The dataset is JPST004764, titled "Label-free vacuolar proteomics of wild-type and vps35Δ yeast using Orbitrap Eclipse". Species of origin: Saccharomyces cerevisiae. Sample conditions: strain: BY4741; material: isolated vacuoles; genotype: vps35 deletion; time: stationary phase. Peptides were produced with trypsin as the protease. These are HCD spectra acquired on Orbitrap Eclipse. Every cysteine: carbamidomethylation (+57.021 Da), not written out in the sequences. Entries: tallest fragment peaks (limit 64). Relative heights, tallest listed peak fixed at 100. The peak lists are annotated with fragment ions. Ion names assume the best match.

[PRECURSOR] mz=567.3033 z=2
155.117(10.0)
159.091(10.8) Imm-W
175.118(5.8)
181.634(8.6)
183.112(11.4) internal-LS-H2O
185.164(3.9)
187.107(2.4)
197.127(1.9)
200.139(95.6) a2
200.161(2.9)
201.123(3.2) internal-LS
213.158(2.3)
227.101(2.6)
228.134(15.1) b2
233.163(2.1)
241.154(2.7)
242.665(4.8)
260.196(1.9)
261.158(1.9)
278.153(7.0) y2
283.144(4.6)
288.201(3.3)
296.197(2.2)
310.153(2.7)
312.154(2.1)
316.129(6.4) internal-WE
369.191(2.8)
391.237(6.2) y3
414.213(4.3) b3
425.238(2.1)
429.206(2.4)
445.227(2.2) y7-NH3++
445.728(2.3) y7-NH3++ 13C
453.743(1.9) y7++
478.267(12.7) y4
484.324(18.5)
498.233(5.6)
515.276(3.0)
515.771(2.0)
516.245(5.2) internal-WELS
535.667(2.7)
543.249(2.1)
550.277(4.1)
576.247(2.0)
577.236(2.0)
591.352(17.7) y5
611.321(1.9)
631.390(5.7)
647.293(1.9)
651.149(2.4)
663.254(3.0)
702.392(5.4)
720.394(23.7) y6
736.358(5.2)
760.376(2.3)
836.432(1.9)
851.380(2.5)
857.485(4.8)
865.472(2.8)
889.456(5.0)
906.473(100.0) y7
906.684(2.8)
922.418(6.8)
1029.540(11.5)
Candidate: NIWELSLMK
Match confidence: 0.99
Lower-ranked matches: n/a
Chemical formula: C52H84N12O14S
Calculated monoisotopic mass: 1132.5951 Da
Precursor error: -2.7 ppm
Intensity explained: 64%
Measured neutral mass: 1132.592 Da
Order not fixed by the main ion series: N1-I2, M8-K9